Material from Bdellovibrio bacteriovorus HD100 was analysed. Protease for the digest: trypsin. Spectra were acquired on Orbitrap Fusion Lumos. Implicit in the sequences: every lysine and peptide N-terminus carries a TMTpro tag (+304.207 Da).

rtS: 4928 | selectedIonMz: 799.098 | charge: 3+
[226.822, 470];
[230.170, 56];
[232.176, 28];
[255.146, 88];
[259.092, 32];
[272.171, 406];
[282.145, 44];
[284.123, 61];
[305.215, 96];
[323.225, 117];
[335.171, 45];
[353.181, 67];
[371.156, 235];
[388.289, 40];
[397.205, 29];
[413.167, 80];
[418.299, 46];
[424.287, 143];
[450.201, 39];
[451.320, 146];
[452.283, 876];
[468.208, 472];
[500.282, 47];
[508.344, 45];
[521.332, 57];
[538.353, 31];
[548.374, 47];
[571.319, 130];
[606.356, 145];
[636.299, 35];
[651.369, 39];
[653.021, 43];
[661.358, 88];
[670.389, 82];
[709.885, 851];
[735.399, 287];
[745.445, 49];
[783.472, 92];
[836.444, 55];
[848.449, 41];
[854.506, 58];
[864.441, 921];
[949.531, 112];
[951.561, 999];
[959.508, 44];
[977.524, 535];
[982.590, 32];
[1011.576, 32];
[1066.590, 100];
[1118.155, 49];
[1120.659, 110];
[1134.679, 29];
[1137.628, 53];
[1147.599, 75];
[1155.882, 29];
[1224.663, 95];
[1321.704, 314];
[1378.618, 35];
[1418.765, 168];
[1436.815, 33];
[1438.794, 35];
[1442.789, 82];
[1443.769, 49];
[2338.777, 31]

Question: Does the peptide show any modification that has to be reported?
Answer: None.

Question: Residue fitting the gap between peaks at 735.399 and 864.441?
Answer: The gap amounts to 129.042; the matching residue is glutamate (E) at residue mass 129.043.

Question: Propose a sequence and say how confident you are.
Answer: FPGEELPPSADPALVAVEPR
Confidence: firm, 99%
Not ruled out: -

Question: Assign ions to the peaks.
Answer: y2-NH3 (255.146), int. EE (259.092), y2 (272.171), int. PPS (282.145), int. PGE (284.123), tag ion (305.215), int. PPSA (353.181), int. PSAD (371.156), int. DPAL (397.205), int. PGEE (413.167), a1 (424.287), b1 (452.283), int. PPSAD (468.208), y4 (500.282), y5 (571.319), b3 (606.356), y13(2+) (661.358), y6 (670.389), y14(2+) (709.885), b4 (735.399), y7 (783.472), a5 (836.444), y8 (854.506), b5 (864.441), a6 (949.531), y9 (951.561), b6-H2O (959.508), b6 (977.524), y10 (1066.590), y11 (1137.628), y12 (1224.663), y13 (1321.704), y14 (1418.765)

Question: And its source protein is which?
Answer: Uncharacterized protein (Bd0937, Q6MPC1), residues 177 to 196.

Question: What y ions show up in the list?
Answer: y2, y4, y5, y6, y7, y8, y9, y10, y11, y12, y13 and y14.

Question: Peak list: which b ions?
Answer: b1, b3, b4, b5 and b6.